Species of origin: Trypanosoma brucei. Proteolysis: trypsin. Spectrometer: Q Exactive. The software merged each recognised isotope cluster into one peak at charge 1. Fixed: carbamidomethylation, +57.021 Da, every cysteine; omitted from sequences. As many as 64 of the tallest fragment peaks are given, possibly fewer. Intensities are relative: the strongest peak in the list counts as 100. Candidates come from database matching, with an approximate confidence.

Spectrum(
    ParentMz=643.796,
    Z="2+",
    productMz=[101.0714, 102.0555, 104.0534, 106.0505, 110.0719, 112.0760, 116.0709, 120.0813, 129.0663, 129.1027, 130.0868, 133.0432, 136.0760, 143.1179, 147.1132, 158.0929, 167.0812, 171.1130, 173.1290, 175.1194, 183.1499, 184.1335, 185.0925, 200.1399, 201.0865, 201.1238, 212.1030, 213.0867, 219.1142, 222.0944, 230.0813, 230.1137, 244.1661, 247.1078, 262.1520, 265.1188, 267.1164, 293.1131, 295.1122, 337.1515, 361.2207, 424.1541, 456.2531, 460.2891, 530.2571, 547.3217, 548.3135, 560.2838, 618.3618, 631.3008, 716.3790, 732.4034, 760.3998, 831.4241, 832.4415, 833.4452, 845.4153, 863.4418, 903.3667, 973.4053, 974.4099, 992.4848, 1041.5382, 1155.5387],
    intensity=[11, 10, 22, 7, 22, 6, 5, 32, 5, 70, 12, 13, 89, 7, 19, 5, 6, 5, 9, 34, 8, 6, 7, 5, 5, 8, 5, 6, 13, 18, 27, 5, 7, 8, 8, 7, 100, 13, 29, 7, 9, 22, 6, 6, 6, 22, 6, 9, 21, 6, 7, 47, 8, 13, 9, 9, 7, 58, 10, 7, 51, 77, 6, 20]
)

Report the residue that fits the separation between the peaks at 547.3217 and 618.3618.
The spacing comes out at 71.0401. That corresponds to alanine (A), residue mass 71.0371.

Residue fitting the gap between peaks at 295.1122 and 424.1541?
The interval measures 129.0419 and matches glutamate (E), residue mass 129.0426.

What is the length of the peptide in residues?
The peptide has 11 residues.

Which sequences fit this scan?
MYEMNASVVSR
Chance of being right: 99%

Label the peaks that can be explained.
267.1164 = a2, 136.0760 = imm. Y, 992.4848 = y9, 863.4418 = y8, 732.4034 = y7, 175.1194 = y1, 295.1122 = b2, 547.3217 = y5, 104.0534 = imm. M, 424.1541 = b3, 618.3618 = y6, 293.1131 = YE internal, 102.0555 = imm. E, 361.2207 = y3, 262.1520 = y2, 265.1188 = YE-CO internal, 460.2891 = y4, 158.0929 = y1-NH3

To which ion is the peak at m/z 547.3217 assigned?
At m/z 547.3217: y5, corresponding to the last 5 residues (SVVSR), charge 1+.

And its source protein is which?
Nucleoporin, putative (Tb11.03.0140, Q387F2), residues 1004 to 1014.

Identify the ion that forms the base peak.
m/z 267.1164 = a2; the first 2 residues (MY), charge 1+, minus CO.

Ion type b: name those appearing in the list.
b2 and b3.